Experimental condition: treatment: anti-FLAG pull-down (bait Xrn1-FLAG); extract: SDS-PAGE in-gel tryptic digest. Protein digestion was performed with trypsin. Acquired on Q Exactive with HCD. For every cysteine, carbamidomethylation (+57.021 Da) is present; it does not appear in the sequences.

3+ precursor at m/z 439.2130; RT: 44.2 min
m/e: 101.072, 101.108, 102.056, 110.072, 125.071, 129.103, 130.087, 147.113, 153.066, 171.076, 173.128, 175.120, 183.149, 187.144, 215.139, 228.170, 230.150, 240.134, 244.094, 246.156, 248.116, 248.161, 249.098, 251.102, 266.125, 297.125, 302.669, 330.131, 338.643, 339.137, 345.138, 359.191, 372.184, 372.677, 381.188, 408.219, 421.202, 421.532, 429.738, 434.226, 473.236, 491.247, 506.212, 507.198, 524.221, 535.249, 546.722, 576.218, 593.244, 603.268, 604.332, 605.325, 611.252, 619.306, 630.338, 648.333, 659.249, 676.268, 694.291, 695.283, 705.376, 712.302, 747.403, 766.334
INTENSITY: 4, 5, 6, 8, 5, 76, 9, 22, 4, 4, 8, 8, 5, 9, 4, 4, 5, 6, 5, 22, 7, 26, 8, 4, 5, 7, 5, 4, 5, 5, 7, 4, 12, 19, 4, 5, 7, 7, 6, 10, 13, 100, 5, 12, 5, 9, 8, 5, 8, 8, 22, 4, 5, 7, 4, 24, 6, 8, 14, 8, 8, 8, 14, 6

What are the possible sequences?
QHSNGSTIGGETK
Est. probability: 0.99
Runners-up: none close

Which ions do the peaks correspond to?
a1 (101.072) | Imm-K (101.108) | Imm-E (102.056) | Imm-H (110.072) | y1-H2O (129.103) | y1-NH3 (130.087) | y1 (147.113) | internal TI-CO (187.144) | internal TI (215.139) | y2-H2O (230.150) | internal GGE (244.094) | b2-H2O (248.116) | y2 (248.161) | b2-NH3 (249.098) | b2 (266.125) | b6-H2O(2+) (297.125) | y6(2+) (302.669) | internal GGET (345.138) | y3-H2O (359.191) | y4 (434.226) | y5-H2O (473.236) | y5 (491.247) | b5-H2O (506.212) | b5-NH3 (507.198) | b5 (524.221) | b6-H2O (593.244) | y6 (604.332) | b6 (611.252) | b7-H2O (694.291) | y7 (705.376) | b7 (712.302)